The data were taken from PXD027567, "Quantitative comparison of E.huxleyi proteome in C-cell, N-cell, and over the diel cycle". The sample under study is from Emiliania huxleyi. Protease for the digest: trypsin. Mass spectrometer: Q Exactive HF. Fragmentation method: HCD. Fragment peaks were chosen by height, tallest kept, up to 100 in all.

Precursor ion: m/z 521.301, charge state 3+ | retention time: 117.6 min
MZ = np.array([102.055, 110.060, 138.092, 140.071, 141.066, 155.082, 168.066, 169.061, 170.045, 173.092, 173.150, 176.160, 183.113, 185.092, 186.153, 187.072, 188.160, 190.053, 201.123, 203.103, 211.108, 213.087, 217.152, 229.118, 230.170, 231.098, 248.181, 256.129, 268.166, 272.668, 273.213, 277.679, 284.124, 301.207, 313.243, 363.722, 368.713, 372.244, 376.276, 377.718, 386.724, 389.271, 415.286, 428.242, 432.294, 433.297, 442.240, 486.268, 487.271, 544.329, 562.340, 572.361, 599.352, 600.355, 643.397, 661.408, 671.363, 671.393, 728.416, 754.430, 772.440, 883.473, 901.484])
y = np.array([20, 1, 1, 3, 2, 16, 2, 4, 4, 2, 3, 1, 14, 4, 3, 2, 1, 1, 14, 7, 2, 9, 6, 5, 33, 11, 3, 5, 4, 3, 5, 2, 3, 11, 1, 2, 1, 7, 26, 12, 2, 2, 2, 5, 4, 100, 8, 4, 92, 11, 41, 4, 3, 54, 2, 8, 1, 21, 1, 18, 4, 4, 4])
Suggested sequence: (+229.16)-AADIATEVEGK(+229.16), 99%
Elemental formula: C62[13C]8H118N14[15N]2O23 | Intensity explained: 83% | Neutral mass: 1560.881 Da | Stretches of unproven order: none
Fragment assignments: [(102.055, "immonium E"), (155.082, "int. AT-H2O"), (173.092, "int. AT"), (187.072, "int. AD"), (201.123, "int. DI-CO"), (203.103, "int. TE-CO"), (213.087, "int. TE-H2O"), (217.152, "y2 2+"), (229.118, "int. DI"), (230.170, "whole tag"), (231.098, "int. TE"), (272.668, "y3-H2O 2+"), (273.213, "a1"), (301.207, "b1"), (372.244, "b2"), (376.276, "y1"), (386.724, "y5-H2O 2+"), (415.286, "y2-H2O"), (433.297, "y2"), (487.271, "b3"), (544.329, "y3-H2O"), (562.340, "y3"), (572.361, "a4"), (600.355, "b4"), (643.397, "y4-H2O"), (661.408, "y4"), (671.393, "b5"), (754.430, "b6-H2O"), (772.440, "b6"), (883.473, "b7-H2O"), (901.484, "b7")]